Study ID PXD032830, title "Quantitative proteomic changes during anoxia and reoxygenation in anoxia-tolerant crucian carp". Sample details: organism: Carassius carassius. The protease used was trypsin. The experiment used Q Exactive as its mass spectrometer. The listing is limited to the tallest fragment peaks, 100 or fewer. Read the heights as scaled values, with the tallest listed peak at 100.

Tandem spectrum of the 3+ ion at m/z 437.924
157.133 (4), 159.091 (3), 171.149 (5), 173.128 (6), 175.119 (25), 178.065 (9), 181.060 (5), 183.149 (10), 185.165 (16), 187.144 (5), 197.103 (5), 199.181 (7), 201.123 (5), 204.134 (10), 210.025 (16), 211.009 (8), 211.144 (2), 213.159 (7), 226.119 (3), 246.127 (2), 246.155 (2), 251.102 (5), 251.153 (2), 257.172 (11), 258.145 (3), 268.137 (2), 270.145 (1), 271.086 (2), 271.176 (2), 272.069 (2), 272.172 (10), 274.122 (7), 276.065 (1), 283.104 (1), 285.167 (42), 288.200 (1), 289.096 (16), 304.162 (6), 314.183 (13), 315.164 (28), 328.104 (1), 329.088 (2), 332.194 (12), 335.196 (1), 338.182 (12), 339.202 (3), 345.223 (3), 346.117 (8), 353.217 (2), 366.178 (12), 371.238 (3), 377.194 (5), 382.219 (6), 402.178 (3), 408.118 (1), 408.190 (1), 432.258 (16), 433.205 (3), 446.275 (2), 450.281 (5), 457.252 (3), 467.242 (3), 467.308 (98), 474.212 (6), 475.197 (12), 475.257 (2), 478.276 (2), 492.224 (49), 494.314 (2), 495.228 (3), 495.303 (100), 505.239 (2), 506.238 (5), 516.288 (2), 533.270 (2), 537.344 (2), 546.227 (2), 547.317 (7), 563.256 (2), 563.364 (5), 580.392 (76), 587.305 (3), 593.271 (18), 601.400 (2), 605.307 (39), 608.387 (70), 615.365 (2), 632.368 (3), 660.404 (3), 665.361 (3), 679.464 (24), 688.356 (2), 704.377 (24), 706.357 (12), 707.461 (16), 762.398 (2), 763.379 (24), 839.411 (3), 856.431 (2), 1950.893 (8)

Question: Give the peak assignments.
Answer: 204.134 [y2]; 332.194 [y3]; 492.224 [y4]; 605.307 [y5]; 704.377 [y6]; 285.167 [b3]; 382.219 [b4]; 495.303 [b5]; 608.387 [b6]; 707.461 [b7]; 314.183 [y3-H2O]; 315.164 [y3-NH3]; 474.212 [y4-H2O]; 475.197 [y4-NH3]; 197.103 [b2-NH3]; 268.137 [b3-NH3]; 478.276 [b5-NH3]; 345.223 [b7-H2O++]; 257.172 [a3]; 467.308 [a5]; 580.392 [a6]; 679.464 [a7]; 183.149 [internal PL-CO]; 185.165 [internal LV-CO]; 211.144 [internal PL]; 213.159 [internal LV]; 226.119 [internal GAP]; 246.127 [internal IC[Carbamidomethyl]-CO]; 274.122 [internal IC[Carbamidomethyl]]; 289.096 [internal C[Carbamidomethyl]Q]; 339.202 [internal GAPL]; 346.117 [internal C[Carbamidomethyl]QG]; 402.178 [internal IC[Carbamidomethyl]Q]

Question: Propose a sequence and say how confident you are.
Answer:
#1 RGAPLLVIC[Carbamidomethyl]QGK: secure, 99%

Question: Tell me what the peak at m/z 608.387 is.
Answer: The ion at m/z 608.387 is b6, corresponding to the first 6 residues (RGAPLL), charge 1+.

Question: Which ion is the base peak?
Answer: What appears at m/z 495.303 is b5, namely the first 5 residues (RGAPL), charge 1+.